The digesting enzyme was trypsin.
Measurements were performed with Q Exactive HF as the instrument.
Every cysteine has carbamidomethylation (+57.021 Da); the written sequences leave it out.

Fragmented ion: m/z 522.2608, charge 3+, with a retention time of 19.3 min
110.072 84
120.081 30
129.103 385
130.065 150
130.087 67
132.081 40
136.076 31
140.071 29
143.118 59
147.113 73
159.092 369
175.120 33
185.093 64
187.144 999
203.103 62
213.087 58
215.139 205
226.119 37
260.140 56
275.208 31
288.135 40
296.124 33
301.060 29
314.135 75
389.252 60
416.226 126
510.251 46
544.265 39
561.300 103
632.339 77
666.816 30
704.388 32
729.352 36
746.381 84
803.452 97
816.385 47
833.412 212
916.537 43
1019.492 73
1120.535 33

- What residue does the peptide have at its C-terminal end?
  Residue: lysine (K).

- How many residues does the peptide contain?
  14 amino acid residues.

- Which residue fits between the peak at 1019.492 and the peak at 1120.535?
  Here the gap is 101.043, a match for threonine (T) with its residue mass of 101.048.

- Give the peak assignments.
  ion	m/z
y1-H2O	129.10
y1-NH3	130.09
y1	147.11
imm. W	159.09
internal TT-H2O	185.09
a2	187.14
internal TT	203.10
b2	215.14
internal TW-CO	260.14
y2	275.21
internal TW	288.14
y3	389.25
y9++	510.25
y5	561.30
y6	632.34
y12-H2O++	666.82
y7-NH3	729.35
y7	746.38
y8-NH3	816.39
y8	833.41
y9	1019.49
y10	1120.54

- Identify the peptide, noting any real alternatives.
    TLETTWSNAGDNKK, 99%

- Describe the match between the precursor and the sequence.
  Calculated m/z: 522.2582; error: +4.9 ppm.

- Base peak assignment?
  At m/z 187.144 the ion is a2, which denotes the first 2 residues (TL), charge 1+, minus CO.

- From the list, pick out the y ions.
  y1, y2, y3, y5, y6, y7, y8, y9 and y10.

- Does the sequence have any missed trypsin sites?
  1, on the C-terminal side of K13.